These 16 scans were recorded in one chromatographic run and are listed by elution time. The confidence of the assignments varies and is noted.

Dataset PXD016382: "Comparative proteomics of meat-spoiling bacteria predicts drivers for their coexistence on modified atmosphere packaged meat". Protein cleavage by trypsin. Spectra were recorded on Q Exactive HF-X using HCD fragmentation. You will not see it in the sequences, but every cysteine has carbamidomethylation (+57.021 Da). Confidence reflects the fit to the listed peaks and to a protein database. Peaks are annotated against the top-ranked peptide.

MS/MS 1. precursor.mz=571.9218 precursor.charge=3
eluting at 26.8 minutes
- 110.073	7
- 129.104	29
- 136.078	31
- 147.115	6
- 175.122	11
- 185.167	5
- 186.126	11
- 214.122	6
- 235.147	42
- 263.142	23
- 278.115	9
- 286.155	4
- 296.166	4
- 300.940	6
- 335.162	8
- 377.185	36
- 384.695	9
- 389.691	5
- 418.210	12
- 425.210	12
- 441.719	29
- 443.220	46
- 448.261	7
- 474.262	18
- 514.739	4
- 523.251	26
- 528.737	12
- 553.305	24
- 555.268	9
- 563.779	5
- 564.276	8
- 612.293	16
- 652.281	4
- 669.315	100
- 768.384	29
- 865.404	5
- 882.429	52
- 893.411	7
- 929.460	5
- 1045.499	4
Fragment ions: none
Candidate: no confident match

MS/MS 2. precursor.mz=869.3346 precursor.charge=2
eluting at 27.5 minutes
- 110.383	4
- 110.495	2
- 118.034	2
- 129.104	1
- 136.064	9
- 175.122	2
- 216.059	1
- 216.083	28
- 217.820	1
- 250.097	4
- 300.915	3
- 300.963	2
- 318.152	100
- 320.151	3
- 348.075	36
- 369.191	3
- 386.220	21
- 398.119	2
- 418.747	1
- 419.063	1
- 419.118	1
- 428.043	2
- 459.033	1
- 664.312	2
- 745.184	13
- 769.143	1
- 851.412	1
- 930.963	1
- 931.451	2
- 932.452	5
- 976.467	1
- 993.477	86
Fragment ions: none
Candidate: none found

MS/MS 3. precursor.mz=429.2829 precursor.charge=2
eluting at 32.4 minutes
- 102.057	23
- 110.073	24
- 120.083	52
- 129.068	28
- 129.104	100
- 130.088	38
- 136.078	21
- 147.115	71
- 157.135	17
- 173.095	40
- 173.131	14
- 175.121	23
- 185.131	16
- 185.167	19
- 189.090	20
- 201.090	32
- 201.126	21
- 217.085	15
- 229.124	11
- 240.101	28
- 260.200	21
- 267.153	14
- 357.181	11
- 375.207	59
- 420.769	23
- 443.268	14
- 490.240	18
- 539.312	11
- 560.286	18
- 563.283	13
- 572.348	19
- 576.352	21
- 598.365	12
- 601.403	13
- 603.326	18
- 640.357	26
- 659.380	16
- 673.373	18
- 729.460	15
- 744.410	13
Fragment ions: 147.115 is y1 +K, 260.200 is y2 +L, 601.403 is y5 +DLI, 729.460 is y6 +Q, 598.365 is b5, 129.104 is y1-H2O, 130.088 is y1-NH3, 420.769 is precursor-NH3++
Candidate: KQDLILK - low, 45%; alternatively KLLQDIK - very low, 20%
The fragments do not clearly separate these candidates.

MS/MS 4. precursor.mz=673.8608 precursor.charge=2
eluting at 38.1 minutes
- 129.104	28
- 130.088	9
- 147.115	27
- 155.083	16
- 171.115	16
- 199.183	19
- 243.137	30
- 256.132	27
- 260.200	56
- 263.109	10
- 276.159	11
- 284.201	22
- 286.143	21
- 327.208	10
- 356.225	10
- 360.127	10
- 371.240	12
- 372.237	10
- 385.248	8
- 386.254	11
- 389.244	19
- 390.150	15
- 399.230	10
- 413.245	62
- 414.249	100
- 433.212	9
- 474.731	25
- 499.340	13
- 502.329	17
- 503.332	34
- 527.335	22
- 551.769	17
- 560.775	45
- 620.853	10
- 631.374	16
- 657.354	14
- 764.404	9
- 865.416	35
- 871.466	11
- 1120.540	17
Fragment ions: 147.115 is y1 +K, 276.159 is y2 +E, 865.416 is y7, 433.212 is y7++, 1120.540 is y10 +PGT, 560.775 is y10++, 129.104 is y1-H2O, 130.088 is y1-NH3, 474.731 is y8-H2O++, 551.769 is y10-H2O++, 199.183 is a2, 256.132 is PGT internal
Candidate: LLPGTPYSNQEK - high, 90%

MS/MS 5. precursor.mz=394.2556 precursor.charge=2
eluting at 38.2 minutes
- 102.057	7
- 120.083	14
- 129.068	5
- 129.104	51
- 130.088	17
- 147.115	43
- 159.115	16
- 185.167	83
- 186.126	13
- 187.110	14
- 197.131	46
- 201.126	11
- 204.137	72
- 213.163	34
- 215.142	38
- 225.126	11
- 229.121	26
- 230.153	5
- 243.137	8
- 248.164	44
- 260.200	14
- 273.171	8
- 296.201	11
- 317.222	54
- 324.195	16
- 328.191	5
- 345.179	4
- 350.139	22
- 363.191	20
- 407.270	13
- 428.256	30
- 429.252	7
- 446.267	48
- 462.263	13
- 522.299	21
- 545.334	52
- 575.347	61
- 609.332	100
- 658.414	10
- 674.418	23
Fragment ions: 147.115 is y1 +K, 248.164 is y2 +T, 363.191 is y3 +D, 462.263 is y4 +V, 575.347 is y5 +L, 674.418 is y6 +V, 213.163 is b2 +IV, 129.104 is y1-H2O, 130.088 is y1-NH3, 230.153 is y2-H2O, 345.179 is y3-H2O, 185.167 is a2, 328.191 is LVD internal
Candidate: IVLVDTK - very high, 98%

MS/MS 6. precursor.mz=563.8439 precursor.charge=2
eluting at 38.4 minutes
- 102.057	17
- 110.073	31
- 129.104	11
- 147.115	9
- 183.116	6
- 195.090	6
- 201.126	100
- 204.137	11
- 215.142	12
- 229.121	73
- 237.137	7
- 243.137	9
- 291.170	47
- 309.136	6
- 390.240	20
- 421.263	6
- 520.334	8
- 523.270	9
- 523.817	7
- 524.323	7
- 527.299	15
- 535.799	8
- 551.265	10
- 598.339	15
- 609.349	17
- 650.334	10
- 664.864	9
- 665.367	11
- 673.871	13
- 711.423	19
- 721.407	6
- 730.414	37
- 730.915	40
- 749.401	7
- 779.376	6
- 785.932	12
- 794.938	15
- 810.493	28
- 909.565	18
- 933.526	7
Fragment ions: none
Candidate: none found

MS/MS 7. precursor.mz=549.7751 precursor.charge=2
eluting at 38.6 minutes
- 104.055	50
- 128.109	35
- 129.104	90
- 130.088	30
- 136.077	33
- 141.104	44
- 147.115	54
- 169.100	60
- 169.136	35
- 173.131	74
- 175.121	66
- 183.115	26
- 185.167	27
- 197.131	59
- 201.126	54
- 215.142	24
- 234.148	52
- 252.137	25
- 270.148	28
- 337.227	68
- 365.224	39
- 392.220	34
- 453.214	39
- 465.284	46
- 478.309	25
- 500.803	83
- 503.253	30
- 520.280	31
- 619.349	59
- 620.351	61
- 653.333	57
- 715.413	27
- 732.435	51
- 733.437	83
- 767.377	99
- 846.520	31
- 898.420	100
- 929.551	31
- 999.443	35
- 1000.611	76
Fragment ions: 175.121 is y1 +R, 453.214 is y3 +YD, 898.420 is y7, 201.126 is b2 +VT, 183.115 is b2-H2O, 173.131 is a2, 104.055 is imm M, 136.077 is imm Y
Candidate: VTM(+15.99)NAIYDR - moderate, 65%

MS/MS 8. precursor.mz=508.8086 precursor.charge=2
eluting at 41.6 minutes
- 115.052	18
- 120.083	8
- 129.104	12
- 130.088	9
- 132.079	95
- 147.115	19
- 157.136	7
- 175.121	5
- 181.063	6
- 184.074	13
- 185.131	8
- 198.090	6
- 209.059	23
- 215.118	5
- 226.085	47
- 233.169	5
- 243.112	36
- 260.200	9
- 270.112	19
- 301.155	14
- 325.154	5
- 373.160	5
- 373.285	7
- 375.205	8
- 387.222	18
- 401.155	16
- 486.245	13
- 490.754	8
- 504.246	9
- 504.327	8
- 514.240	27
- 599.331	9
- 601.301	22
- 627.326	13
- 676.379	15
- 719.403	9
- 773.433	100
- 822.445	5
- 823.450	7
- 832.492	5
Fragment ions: 147.115 is y1 +K, 719.403 is y7, 832.492 is y8 +I, 185.131 is b2 +IA, 130.088 is y1-NH3, 157.136 is a2
Candidate: IAISGEIVSK - low, 45%

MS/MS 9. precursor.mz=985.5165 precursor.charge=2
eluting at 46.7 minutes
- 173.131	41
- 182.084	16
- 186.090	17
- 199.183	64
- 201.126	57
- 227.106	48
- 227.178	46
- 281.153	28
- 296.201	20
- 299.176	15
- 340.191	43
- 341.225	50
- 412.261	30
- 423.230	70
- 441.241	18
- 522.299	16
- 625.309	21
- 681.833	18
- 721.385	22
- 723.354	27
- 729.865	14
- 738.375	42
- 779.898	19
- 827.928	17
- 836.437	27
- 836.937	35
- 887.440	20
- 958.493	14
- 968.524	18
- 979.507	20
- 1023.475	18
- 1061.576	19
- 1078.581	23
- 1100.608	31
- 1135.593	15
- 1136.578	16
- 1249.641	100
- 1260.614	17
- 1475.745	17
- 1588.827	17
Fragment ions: none
Candidate: not identified

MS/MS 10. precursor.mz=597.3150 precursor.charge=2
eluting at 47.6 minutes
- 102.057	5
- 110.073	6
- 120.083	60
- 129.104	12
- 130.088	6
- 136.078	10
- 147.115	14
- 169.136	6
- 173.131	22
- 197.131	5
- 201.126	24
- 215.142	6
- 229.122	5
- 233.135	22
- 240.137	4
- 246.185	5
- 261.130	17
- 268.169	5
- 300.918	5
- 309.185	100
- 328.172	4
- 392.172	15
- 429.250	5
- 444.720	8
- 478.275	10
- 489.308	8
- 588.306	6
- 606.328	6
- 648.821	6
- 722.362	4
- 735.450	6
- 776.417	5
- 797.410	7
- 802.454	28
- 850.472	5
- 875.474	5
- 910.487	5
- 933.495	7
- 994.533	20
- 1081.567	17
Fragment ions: none
Candidate: no reliable match

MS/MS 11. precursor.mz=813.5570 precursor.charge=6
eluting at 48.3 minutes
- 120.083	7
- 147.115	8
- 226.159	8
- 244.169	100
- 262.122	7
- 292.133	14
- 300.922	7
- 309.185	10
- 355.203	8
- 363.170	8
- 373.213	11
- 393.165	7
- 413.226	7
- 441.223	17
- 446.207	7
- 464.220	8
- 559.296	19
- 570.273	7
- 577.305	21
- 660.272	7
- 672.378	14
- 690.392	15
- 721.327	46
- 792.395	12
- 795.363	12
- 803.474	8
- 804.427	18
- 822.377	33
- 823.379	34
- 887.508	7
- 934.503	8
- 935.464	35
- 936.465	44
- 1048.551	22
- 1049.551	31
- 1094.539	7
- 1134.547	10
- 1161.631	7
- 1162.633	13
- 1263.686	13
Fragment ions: none
Candidate: none found

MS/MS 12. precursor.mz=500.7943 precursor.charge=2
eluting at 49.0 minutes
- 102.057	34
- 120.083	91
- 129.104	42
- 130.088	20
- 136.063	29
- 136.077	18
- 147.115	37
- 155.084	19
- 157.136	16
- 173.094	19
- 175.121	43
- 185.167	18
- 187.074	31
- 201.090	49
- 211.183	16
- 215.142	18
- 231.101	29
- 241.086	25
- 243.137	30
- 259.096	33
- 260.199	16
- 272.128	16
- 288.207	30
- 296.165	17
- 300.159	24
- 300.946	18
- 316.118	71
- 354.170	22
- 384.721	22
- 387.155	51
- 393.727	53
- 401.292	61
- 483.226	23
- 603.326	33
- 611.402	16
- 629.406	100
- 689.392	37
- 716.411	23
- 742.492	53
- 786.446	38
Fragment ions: 175.121 is y1 +R, 288.207 is y2 +L, 401.292 is y3 +I, 629.406 is y5 +EV, 742.492 is y6 +I, 259.096 is b2 +EE, 611.402 is y5-H2O, 241.086 is b2-H2O, 354.170 is b3-H2O, 102.057 is a1, 231.101 is a2
Candidate: EEIEVILR - high, 85%
Further peaks fit a co-eluting peptide: KMTIELPGTALAEK/3 at m/z 501.29, with 147.115 is y1, 603.326 is b5, 689.392 is y7, 716.411 is b6, 786.446 is y8

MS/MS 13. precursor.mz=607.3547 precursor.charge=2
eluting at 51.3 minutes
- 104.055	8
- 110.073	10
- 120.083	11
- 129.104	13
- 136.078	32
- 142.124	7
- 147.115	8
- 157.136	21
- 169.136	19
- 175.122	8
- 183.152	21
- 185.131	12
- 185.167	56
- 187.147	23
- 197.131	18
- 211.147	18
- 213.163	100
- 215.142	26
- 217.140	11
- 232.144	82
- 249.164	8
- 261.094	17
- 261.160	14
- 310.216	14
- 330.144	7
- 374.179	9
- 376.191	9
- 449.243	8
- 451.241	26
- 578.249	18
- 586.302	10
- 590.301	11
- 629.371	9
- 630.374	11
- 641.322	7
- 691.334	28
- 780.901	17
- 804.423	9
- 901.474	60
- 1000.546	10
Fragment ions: none
Candidate: unidentified

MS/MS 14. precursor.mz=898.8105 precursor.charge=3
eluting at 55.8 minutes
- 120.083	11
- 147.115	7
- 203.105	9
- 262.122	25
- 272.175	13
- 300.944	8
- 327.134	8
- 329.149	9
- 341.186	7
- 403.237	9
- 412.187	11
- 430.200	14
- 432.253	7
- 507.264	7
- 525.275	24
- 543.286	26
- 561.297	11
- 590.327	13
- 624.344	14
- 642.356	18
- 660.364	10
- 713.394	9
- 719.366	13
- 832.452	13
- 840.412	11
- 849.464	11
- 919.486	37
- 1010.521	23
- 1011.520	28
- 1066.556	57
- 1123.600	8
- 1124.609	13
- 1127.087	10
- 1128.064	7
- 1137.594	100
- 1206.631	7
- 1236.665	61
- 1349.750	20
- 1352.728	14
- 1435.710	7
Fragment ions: none
Candidate: no peptide assigned

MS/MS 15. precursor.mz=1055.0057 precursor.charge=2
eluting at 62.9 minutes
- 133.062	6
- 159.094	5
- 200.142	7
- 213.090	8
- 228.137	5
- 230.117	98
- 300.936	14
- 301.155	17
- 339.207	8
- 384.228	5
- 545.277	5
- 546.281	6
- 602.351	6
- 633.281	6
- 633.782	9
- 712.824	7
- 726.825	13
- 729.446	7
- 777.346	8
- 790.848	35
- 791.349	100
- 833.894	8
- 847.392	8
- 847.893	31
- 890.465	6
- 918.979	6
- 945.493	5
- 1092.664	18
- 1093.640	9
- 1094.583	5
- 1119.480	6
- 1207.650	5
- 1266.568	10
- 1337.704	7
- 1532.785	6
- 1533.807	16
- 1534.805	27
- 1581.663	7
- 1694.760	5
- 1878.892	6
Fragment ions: none
Candidate: none found

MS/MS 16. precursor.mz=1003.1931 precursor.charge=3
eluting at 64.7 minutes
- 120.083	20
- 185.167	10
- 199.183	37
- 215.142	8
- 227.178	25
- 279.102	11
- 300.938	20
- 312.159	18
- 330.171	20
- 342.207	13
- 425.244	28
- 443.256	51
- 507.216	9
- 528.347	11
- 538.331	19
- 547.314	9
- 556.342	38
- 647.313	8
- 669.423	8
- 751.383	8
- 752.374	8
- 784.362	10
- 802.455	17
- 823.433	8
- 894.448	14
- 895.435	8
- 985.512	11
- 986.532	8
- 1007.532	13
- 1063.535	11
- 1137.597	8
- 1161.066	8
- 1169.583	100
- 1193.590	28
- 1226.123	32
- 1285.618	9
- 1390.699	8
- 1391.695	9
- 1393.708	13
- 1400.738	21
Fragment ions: none
Candidate: none found